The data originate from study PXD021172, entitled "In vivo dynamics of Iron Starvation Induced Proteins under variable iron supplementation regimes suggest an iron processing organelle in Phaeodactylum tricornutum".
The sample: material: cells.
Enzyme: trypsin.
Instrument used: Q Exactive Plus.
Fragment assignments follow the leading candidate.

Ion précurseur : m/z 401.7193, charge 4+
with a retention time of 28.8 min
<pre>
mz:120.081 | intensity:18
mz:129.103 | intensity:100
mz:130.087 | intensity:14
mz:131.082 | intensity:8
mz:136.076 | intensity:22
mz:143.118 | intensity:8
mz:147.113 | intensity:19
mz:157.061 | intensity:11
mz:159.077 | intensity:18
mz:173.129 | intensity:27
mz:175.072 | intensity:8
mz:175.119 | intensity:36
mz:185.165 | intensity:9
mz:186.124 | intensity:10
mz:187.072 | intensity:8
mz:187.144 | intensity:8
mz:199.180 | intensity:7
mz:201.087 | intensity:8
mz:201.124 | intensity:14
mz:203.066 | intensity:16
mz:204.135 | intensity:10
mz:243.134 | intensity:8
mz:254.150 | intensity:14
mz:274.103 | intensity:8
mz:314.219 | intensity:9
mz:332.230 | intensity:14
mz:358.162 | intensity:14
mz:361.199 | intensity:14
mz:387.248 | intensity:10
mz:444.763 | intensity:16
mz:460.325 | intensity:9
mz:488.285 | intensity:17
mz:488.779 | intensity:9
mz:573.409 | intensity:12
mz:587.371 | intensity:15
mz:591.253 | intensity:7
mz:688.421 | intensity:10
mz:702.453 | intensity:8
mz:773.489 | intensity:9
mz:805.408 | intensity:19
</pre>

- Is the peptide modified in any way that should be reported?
  No modification to report.

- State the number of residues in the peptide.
  15 residues.

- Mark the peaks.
  y_1-H2O at 129.103; y_1-NH3 at 130.087; a_2 at 131.082; y_1 at 147.113; b_2 at 159.077; b_3-H2O at 254.150; SDA internal at 274.103; y_3-H2O at 314.219; y_3 at 332.230; IED internal at 358.162; y_7++ at 387.248; y_8++ at 444.763; y_4 at 460.325; y_5 at 573.409; y_6 at 702.453; y_7 at 773.489

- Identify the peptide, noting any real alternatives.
  1. ASIEDLSDAELKGKK (99%)

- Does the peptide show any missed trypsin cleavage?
  missed=2; after K12 and K14.